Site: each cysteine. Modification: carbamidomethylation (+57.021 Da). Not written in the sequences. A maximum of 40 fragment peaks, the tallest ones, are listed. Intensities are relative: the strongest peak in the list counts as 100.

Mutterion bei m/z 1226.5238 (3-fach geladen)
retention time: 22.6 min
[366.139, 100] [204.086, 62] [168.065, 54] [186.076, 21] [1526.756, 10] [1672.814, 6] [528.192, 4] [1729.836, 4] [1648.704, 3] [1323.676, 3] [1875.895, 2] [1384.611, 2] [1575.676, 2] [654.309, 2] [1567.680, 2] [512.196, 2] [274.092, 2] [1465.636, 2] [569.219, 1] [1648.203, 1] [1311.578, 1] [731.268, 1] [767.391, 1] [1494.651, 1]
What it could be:
1. IVNETLYENTK with an N-glycan of about 2353 Da, composition not settled, taking the precursor as the M+1 isotope peak - 0.90
Observed mass: 3676.550 Da
Peak labels:
y_5 654.309
y_6 767.391
HexNAc-2H2O oxonium 168.065
HexNAc-H2O oxonium 186.076
HexNAc oxonium 204.086
HexHexNAc oxonium 366.139
Hex2HexNAc oxonium 528.192
Y0 1323.676
Y1 1526.756
Y2 1729.836

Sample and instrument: Proteins were digested with trypsin. Precursor fragmentation: HCD.